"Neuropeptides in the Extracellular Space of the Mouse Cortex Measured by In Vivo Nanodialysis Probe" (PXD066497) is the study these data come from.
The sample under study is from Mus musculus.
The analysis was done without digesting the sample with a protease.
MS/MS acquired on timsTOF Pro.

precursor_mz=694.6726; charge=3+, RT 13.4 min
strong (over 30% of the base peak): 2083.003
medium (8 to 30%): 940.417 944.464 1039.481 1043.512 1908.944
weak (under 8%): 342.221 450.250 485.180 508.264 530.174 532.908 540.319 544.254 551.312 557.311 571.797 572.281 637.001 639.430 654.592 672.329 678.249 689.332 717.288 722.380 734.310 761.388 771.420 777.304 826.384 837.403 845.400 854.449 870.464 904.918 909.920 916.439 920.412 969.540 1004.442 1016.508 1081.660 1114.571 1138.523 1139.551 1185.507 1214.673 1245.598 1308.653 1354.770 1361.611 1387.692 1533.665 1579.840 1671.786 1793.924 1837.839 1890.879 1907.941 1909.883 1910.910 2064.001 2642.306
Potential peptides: {"[+42.0106]-MDSQGRKVVVCDNGTGFVK": 0.99}
Calculated monoisotopic mass: 2081.0034 Da
Precursor mass error: -3.6 ppm
Matched intensity: 31%
Residues the ladder does not order: S3-R6, N13-G14, T15-K19
Peaks accounted for: 342.22 [int. GRK], 551.31 [y5], 571.80 [b10++], 717.29 [b6], 722.38 [y7], 837.40 [y8], 845.40 [b7], 909.92 [b17-H2O++], 940.42 [y9], 944.46 [b8], 1039.48 [y10], 1043.51 [b9], 1245.60 [b11], 1793.92 [y17], 1908.94 [y18]